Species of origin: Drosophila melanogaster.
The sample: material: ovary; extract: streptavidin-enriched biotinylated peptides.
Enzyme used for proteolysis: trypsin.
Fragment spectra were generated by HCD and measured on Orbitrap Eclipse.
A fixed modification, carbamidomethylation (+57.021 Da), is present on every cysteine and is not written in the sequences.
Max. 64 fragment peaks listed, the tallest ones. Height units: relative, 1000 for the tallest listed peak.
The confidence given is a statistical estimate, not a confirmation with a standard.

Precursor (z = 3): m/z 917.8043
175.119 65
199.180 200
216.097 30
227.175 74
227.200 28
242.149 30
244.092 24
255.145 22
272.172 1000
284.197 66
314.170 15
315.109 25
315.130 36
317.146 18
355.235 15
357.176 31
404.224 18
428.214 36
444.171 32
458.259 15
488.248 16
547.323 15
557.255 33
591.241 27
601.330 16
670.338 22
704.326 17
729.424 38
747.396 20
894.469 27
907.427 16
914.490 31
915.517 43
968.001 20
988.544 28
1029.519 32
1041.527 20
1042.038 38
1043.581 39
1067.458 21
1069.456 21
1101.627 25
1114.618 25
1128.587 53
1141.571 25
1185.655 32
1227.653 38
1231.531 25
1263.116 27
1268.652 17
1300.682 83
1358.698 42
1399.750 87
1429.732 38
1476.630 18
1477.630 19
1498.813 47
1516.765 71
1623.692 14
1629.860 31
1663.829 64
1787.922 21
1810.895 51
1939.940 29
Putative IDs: {"IIGADAEFFSAMVVDAAQSVKITDPR": "near certain"}
PTMs: none
Calculated mass: 2750.3949 Da
Matched intensity: 71%
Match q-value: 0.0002
Taxon: Drosophila melanogaster
Neutral mass: 2750.391 Da
Order taken from the database: A6-E7, S10-A11, S19-V20, T23-D24
Peaks accounted for:
m/z 272.172: y2
m/z 199.180: a2
m/z 1399.750: y13
m/z 1300.682: y12
m/z 227.175: b2
m/z 284.197: b3
m/z 175.119: y1
m/z 1498.813: y14
m/z 915.517: y8
m/z 1043.581: y9
m/z 729.424: y6
m/z 1042.038: y19++ M+1
m/z 315.130: internal GADA
m/z 1185.655: y11
m/z 1629.860: y15
m/z 357.176: internal IGAD
m/z 216.097: internal QS
m/z 242.149: internal IGA
m/z 1263.116: y24++
m/z 894.469: y17++
m/z 1114.618: y10
m/z 1141.571: y21++
m/z 244.092: internal GAD
m/z 670.338: b7
m/z 255.145: y2-NH3
m/z 1787.922: y17
m/z 968.001: y18++
m/z 1041.527: y19++
m/z 488.248: y4
m/z 601.330: y5
m/z 458.259: y8++
m/z 355.235: b4
m/z 314.170: internal VVD